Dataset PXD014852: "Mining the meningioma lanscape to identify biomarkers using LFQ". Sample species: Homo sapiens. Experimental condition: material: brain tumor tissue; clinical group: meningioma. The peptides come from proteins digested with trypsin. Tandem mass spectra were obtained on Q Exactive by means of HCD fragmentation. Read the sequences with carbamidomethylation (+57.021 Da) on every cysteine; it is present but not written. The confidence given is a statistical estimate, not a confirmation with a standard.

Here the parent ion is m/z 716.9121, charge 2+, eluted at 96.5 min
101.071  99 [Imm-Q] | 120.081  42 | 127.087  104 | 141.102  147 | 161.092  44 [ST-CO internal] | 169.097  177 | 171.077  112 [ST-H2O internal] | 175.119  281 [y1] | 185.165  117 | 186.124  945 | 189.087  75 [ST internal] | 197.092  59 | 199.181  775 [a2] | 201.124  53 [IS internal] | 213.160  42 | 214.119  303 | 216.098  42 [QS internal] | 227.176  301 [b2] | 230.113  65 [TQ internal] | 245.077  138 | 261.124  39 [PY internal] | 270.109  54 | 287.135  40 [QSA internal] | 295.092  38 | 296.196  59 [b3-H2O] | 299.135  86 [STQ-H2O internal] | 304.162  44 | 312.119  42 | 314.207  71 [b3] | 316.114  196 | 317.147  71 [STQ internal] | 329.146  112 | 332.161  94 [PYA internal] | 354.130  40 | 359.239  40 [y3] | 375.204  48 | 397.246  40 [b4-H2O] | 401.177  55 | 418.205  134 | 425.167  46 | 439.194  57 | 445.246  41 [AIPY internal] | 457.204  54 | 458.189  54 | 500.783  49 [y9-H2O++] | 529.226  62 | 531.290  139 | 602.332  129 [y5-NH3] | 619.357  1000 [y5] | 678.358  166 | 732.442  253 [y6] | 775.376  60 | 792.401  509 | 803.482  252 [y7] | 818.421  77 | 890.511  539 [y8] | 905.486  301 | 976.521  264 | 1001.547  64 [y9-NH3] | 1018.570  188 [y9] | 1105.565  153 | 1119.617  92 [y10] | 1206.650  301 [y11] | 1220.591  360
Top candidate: LISTQSAIPYALR [very strong, 99%]
PTMs: none
Mass error: +0.8 ppm
Intensity explained: 51%
Bond coverage: 9 of 12
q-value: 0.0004
Protein's organism: Homo sapiens
Observed mass: 1431.810 Da
Specificity: one end was not made by the enzyme
Residues whose order the peaks leave open: P9-Y10, A11-L12